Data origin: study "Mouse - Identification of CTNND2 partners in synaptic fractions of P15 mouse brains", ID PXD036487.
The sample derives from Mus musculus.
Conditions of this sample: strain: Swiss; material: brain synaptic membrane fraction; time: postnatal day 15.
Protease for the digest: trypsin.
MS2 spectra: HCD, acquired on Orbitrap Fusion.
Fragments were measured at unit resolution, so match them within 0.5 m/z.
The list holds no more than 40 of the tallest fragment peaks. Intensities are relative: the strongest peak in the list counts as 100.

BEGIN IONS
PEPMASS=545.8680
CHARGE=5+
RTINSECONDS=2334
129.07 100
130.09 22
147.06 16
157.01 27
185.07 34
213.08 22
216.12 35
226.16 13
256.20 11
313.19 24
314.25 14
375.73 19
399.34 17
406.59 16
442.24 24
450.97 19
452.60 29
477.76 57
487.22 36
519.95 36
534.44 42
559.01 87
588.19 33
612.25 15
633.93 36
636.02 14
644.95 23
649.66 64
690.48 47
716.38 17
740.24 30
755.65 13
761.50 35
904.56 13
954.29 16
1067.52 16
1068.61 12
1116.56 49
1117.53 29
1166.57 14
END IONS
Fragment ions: 147.06 = y1 +K; 487.22 = y4 +PQD; 588.19 = y5 +T; 716.38 = y6 +K; 904.56 = y8 +TS; 1116.56 = y10 +PD; 559.01 = y10 2+; 761.50 = y21 3+; 129.07 = y1-H2O; 690.48 = b13-H2O 2+; 755.65 = b14 2+ or y21-H2O 3+; 1117.53 = y10 13C
Proposed sequence: MPSKPGEDFEHAALVPDTSKTPQDK
P(correct): 0.90
Modified residues: none; Formula: C118H185N31O41S; Calculated monoisotopic mass: 2724.3065 Da; Share of listed intensity explained: 40%; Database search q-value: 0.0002; Protein: Microtubule-associated protein 2 (Map2, P20357); Species: Mus musculus; Order not shown by the fragments: M1-K4, P5-V15, P16-D17, T18-S19, P22-D24